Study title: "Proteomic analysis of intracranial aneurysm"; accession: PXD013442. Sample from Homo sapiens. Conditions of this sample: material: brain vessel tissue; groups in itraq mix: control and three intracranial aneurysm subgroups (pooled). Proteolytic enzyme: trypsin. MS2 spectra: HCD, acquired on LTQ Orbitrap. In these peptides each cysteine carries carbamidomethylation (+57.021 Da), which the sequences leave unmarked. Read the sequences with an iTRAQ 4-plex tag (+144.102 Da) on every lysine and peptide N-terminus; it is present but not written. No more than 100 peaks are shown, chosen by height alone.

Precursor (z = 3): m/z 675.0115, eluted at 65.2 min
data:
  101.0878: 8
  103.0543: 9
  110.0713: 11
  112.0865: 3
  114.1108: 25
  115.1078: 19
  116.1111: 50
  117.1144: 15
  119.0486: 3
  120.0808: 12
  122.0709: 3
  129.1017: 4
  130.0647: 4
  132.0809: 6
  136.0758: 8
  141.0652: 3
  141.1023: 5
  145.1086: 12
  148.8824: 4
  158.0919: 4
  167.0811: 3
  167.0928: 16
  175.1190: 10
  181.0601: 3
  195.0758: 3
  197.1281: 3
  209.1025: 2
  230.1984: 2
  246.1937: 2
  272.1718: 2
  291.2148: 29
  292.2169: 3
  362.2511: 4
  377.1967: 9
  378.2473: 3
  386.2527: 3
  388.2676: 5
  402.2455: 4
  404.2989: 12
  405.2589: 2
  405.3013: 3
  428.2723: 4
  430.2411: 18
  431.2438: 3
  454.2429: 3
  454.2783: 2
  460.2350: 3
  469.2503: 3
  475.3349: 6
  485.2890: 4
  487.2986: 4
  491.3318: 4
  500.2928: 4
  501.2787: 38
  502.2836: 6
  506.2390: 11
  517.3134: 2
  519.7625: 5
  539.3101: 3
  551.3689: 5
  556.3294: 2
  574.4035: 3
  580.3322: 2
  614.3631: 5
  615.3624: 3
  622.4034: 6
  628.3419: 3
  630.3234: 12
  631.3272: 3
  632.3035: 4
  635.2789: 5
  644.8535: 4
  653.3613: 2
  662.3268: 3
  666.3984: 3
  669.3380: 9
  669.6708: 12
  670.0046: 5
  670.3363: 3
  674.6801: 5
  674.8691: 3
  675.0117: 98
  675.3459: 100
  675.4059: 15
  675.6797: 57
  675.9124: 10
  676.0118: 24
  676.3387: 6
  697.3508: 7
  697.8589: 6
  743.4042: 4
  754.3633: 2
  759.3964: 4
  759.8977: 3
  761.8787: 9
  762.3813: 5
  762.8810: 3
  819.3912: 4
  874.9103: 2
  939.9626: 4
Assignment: LQDEIQNMKEEMAR, probability 0.99
Chemical formula: C78[13C]6H143N23[15N]2O28S2
Monoisotopic mass: 2022.0118 Da
Mass error: +0.4 ppm
Explained intensity: 65%
From protein: Vimentin (VIM, P08670)
Species: Homo sapiens
Precursor neutral mass: 2022.013 Da
Order not shown by the fragments: L1-Q2, Q6-N7, M12-A13
Marked peaks: 675.3459 [precursor³⁺ 13C], 675.0117 [precursor³⁺], 675.6797 [precursor³⁺ 13C2], 116.1111 [reporter ion], 501.2787 [b3], 114.1108 [reporter ion], 676.0118 [precursor³⁺ 13C3], 115.1078 [reporter ion], 117.1144 [reporter ion], 145.1086 [intact tag], 669.6708 [precursor-NH3³⁺ 13C], 630.3234 [b4], 506.2390 [y4], 175.1190 [y1], 377.1967 [y3], 669.3380 [precursor-NH3³⁺], 761.8787 [y11²⁺], 697.3508 [y10²⁺], 697.8589 [y10²⁺ 13C], 502.2836 [b3 13C], 762.3813 [y11²⁺ 13C], 519.7625 [y7²⁺], 635.2789 [y5], 670.0046 [precursor-NH3³⁺ 13C2], 819.3912 [y12²⁺], 158.0919 [y1-NH3], 632.3035 [y9-NH3²⁺], 759.3964 [b10²⁺], 743.4042 [b5], 631.3272 [b4 13C], 386.2527 [b2], 662.3268 [int(MKEE)], 454.2429 [y6²⁺], 762.8810 [y11²⁺ 13C2], 112.0865 [immonium R-NH3], 759.8977 [b10²⁺ 13C], 670.3363 [precursor-NH3³⁺ 13C3], 230.1984 [a1], 874.9103 [y13-NH3²⁺]